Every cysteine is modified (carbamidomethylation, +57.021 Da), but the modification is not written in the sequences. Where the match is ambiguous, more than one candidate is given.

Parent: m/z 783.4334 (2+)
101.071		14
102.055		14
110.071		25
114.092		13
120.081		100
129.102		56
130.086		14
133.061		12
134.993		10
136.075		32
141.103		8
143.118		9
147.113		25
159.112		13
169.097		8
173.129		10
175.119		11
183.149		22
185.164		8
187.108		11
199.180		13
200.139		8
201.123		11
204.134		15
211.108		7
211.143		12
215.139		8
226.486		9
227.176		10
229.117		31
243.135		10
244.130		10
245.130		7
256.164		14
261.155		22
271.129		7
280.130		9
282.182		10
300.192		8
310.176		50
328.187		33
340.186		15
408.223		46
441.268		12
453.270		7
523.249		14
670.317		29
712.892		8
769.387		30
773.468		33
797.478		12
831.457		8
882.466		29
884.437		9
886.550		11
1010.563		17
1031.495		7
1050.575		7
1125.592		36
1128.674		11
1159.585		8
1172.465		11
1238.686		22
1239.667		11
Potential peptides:
  [Acetyl]-VSVIDKLVFDFGGK: 0.99
Modifications: acetylation on the N-terminus
Calculated monoisotopic mass: 1564.8501 Da
Precursor mass error: +1.4 ppm
Cleavages seen: 13 of 13
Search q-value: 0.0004
Source protein: DNA polymerase alpha-binding protein (CTF4, Q01454)
Species: Saccharomyces cerevisiae
Precursor neutral mass: 1564.852 Da
Residues whose order the peaks leave open: none
Peak labels:
| m/z | ion |
|---|---|
| 120.081 | immonium F |
| 129.102 | y1-H2O |
| 310.176 | b3-H2O |
| 408.223 | y4 |
| 1125.592 | y10 |
| 328.187 | b3 |
| 229.117 | b2 |
| 769.387 | y7 |
| 882.466 | y8 |
| 670.317 | y6 |
| 147.113 | y1 |
| 1238.686 | y11 |
| 261.155 | y3 |
| 1010.563 | y9 |
| 204.134 | y2 |
| 523.249 | y5 |
| 130.086 | y1-NH3 |
| 114.092 | a1 |
| 441.268 | b4 |
| 797.478 | b7 |
| 187.108 | y2-NH3 |
| 201.123 | a2 |
| 244.130 | y3-NH3 |
| 712.892 | y13^2 |
| 300.192 | a3 |
| 211.108 | b2-H2O |

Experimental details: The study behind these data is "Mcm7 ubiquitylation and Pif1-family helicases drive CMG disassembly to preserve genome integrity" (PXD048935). Sample source (organism): Saccharomyces cerevisiae. Recorded for this sample: strain: W303 background; material: cell extract immunoprecipitate; time: mid S-phase; extract: IgG immunoprecipitation, gel lane cut into 40 slices. Proteolysis was carried out with trypsin. Measured on Orbitrap Exploris 480.